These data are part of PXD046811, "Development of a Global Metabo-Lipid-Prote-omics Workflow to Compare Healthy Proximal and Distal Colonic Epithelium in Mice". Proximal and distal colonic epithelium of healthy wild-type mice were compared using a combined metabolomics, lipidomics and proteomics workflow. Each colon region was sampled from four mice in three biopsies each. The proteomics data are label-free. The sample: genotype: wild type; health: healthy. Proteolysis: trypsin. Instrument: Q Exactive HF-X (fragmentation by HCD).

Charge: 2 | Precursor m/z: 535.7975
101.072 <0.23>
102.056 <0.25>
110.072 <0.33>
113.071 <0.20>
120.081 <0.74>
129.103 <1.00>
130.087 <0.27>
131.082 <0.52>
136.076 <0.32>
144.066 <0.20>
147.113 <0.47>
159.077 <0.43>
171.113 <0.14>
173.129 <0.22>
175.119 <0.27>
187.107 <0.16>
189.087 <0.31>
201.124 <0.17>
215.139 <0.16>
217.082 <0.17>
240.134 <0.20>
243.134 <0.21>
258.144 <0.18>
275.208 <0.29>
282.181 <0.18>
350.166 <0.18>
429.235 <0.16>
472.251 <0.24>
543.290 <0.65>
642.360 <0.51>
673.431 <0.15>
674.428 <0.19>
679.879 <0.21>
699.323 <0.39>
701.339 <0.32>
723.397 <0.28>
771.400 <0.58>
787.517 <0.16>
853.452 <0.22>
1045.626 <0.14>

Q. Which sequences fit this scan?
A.
- VSIEVAAPER - 99%

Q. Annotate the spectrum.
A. 543.290 y(5), 771.400 y(7), 642.360 y(6), 175.119 y(1), 102.056 imm. E, 472.251 y(4), 240.134 int AAP, 282.181 b(3)-H2O, 429.235 b(4), 187.107 b(2)